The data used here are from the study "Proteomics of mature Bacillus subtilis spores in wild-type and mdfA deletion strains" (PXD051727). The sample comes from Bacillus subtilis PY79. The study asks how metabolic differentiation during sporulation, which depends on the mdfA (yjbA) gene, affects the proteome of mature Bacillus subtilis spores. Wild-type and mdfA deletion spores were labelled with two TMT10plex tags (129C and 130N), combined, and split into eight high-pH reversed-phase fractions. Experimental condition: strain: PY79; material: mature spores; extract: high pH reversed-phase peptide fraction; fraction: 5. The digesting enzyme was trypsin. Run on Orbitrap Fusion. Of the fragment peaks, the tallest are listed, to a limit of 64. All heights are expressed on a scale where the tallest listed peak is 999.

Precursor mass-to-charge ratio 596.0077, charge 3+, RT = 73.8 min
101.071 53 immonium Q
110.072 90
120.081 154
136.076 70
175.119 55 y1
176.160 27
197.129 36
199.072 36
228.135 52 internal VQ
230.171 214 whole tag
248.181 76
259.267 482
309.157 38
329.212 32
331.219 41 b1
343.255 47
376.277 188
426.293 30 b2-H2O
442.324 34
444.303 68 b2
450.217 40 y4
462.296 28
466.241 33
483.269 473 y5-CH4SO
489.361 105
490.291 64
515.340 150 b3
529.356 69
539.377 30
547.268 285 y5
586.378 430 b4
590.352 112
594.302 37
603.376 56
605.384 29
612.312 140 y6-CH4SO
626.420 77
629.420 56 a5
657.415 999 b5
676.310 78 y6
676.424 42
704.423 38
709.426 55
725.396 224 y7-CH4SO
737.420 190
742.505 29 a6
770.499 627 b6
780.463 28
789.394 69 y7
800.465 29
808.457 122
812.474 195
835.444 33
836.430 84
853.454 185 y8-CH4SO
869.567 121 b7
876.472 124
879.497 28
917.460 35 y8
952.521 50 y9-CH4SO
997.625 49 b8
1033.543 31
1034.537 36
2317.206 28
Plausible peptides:
1. [TMT6plex]-TIAAALVQIEPGAM[Oxidation]R | 0.99
Chemical formula: C75[13C]4H137N20[15N]O23S
Bonds covered: 12 of 14
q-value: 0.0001